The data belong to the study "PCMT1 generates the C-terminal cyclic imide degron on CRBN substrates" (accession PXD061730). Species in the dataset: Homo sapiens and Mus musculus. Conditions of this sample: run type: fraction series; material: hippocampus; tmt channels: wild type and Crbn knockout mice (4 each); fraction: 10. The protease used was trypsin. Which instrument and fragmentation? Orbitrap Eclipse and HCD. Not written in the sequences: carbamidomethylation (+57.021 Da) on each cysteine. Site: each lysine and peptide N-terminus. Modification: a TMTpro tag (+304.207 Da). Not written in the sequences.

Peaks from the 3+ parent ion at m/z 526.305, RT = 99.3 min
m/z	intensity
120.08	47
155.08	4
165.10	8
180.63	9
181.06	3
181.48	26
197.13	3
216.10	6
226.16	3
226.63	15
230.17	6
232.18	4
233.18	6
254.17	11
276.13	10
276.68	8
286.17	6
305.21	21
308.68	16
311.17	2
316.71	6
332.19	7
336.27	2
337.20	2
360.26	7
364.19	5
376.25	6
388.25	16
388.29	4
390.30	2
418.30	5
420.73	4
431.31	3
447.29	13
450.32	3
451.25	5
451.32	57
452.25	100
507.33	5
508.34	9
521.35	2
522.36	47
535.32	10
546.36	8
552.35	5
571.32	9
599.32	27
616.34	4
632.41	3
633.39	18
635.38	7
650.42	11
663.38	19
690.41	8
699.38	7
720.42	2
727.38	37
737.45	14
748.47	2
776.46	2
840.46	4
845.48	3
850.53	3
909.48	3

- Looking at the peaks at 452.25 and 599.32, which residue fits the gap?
  Gap: 147.07 | Match: phenylalanine (F) | Residue mass: 147.07

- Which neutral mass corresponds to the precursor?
  (m/z − 1.00728) × 3 = 1575.893 Da.

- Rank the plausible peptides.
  {"M[Oxidation]FQLSQAK": "firm, 99%"}

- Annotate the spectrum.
  452.25  b1
451.32  y1
522.36  y2
120.08  imm. F
727.38  b3
599.32  b2
305.21  tag ion
663.38  b3-CH4SO
633.39  y3-NH3
737.45  y4
650.42  y3
535.32  b2-CH4SO
276.13  internal FQ
571.32  a2
699.38  a3
216.10  internal SQ
840.46  b4
226.16  y1 2+
909.48  b5-H2O
850.53  y5
632.41  y3-H2O
720.42  y4-NH3
776.46  b4-CH4SO

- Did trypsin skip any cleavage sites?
  There are none.